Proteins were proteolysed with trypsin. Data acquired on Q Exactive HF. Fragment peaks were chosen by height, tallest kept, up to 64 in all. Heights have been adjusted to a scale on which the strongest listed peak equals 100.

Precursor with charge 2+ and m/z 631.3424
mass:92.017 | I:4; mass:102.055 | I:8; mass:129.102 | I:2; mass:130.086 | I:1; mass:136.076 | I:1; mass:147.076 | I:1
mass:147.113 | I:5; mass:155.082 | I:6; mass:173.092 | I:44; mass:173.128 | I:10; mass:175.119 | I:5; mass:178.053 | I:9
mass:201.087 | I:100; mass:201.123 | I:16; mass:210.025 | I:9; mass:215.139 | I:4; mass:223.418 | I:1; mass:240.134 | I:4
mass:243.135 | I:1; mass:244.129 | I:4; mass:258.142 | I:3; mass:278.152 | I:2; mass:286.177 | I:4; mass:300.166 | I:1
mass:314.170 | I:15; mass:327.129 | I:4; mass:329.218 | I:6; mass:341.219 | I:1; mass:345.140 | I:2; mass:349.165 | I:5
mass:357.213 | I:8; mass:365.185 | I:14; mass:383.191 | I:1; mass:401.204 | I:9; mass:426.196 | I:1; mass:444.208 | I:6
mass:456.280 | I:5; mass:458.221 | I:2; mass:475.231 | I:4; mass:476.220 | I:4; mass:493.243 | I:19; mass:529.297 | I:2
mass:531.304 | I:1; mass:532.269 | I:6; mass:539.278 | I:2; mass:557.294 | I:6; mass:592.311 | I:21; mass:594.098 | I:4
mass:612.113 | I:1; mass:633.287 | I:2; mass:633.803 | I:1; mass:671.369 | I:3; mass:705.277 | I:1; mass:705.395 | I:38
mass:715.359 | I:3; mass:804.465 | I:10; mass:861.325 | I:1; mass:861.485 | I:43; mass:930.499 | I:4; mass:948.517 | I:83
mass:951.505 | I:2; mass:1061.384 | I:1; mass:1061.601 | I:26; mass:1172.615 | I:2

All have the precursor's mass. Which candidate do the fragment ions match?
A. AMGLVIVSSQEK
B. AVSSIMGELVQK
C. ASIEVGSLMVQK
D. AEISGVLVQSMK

Option D. Ion matches (b and y): 1 for A, 2 for B, 5 for C and 16 for D.

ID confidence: almost certain, 99%
Peak identities:
* 201.087 = b2
* 948.517 = y9
* 173.092 = a2
* 861.485 = y8
* 705.395 = y6
* 1061.601 = y10
* 592.311 = y5
* 493.243 = y4
* 201.123 = int IS
* 314.170 = b3
* 365.185 = y3
* 804.465 = y7
* 173.128 = int IS-CO
* 401.204 = b4
* 357.213 = int ISGV
* 102.055 = Imm-E
* 557.294 = b6
* 147.113 = y1
* 215.139 = int EI-CO
* 475.231 = y4-H2O
* 476.220 = y4-NH3
* 244.129 = int SGV
* 930.499 = y9-H2O
* 240.134 = int ISG-H2O
* 286.177 = a3
* 258.142 = int ISG
* 529.297 = a6
* 458.221 = b5
* 539.278 = b6-H2O
* 278.152 = y2
* 129.102 = y1-H2O
* 341.219 = int LVQ
* 531.304 = y10^2+
* 130.086 = y1-NH3
* 243.135 = int EI
* 383.191 = b4-H2O